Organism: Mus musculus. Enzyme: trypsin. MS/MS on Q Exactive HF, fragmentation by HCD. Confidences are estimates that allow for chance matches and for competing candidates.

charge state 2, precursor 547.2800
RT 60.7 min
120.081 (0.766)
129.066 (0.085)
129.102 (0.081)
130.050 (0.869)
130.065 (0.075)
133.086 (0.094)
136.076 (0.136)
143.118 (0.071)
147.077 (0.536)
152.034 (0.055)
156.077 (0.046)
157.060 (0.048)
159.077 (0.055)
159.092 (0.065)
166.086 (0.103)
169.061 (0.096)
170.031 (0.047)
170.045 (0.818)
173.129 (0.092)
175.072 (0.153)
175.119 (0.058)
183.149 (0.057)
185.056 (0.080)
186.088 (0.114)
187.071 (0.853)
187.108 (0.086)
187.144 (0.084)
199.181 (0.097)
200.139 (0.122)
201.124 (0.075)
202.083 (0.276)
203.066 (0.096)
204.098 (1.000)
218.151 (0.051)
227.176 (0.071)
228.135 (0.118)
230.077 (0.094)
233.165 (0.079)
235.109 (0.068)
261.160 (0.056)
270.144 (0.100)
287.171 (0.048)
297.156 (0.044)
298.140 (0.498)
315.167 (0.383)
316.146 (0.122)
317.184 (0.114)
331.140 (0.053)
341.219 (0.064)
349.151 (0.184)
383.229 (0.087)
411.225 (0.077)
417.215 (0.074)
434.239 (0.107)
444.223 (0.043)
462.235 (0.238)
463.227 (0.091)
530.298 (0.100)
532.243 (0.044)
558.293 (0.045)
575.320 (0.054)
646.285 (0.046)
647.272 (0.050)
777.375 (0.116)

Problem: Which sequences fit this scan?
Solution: DSIFSNLIGQ
Confidence in the match: 0.99

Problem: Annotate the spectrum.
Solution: 120.081 imm(F), 129.066 y_1-H2O, 130.050 y_1-NH3, 147.077 y_1, 173.129 SI-CO internal, 175.072 a_2, 185.056 b_2-H2O, 186.088 y_2-H2O, 187.071 y_2-NH3, 199.181 LI-CO internal, 200.139 NL-CO internal, 201.124 SI internal, 202.083 SN internal, 203.066 b_2, 204.098 y_2, 227.176 LI internal, 228.135 NL internal, 233.165 IF-CO internal, 235.109 FS internal, 261.160 IF internal, 297.156 SNL-H2O internal, 298.140 b_3-H2O, 315.167 SNL internal, 316.146 b_3, 317.184 y_3, 331.140 FSN-H2O internal, 341.219 NLI internal, 349.151 FSN internal, 462.235 IFSN internal, 463.227 b_4, 532.243 b_5-H2O, 646.285 b_6-H2O, 647.272 b_6-NH3, 777.375 b_7